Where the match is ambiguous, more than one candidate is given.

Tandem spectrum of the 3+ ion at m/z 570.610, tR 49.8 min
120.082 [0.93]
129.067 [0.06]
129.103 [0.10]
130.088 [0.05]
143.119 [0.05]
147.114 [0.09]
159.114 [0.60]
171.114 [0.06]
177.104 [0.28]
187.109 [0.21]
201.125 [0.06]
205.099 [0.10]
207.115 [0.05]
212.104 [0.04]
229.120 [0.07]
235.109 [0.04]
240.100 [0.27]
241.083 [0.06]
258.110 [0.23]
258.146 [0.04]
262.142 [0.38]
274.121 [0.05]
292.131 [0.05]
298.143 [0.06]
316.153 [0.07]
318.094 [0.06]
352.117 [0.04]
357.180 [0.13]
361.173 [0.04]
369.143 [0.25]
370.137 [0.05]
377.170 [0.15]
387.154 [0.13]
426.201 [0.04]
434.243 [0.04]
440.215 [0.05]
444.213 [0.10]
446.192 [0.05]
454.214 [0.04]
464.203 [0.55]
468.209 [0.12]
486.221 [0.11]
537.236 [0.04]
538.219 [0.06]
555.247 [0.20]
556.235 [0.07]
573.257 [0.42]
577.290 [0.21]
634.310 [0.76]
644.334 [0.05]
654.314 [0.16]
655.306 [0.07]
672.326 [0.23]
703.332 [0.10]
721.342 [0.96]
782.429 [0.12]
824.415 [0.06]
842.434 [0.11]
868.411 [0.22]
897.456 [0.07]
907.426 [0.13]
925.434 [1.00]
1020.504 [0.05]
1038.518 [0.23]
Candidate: SVEQQ(+0.98)VIGFSGLSDDK
Estimated probability: 85%
Close rivals: anything else (prob. 15%)
Mods: deamidation on Q5
Formula: C73H116N18O29
Explained intensity: 93%
Protein match: BAG family molecular chaperone regulator 5 (BAG5, Q9UL15)
Species: Homo sapiens
Measured neutral mass: 1708.808 Da
Matched peaks: {"F immonium": 120.082, "y_1-H2O": 129.103, "y_1-NH3": 130.088, "int IG-CO": 143.119, "y_1": 147.114, "a_2": 159.114, "int IG": 171.114, "int GF-CO": 177.104, "b_2": 187.109, "int LS": 201.125, "int GF": 205.099, "int FS-CO": 207.115, "int VE": 229.120, "int FS": 235.109, "int EQ-H2O": 240.100, "int EQ": 258.110, "int SGL": 258.146, "y_2": 262.142, "int GFS-H2O": 274.121, "int GFS": 292.131, "b_3-H2O": 298.143, "b_3": 316.153, "int SDD": 318.094, "int VEQ": 357.180, "y_7^2+": 361.173, "int EQQ(+0.98)-H2O": 369.143, "y_3": 377.170, "int EQQ(+0.98)": 387.154, "b_4-H2O": 426.201, "b_4": 444.213, "y_4-H2O": 446.192, "y_9-H2O^2+": 454.214, "y_4": 464.203, "int VEQQ(+0.98)": 486.221, "b_5-H2O": 555.247, "b_5-NH3": 556.235, "b_5": 573.257, "y_5": 577.290, "y_6": 634.310, "a_6": 644.334, "b_6-H2O": 654.314, "b_6-NH3": 655.306, "b_6": 672.326, "y_7-H2O": 703.332, "y_7": 721.342, "b_8-H2O": 824.415, "b_8": 842.434, "y_8": 868.411, "y_9-H2O": 907.426, "y_9": 925.434, "y_10-H2O": 1020.504, "y_10": 1038.518}

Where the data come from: Species of origin: Homo sapiens. Protein digestion was performed with trypsin. Tandem mass spectra were obtained by HCD.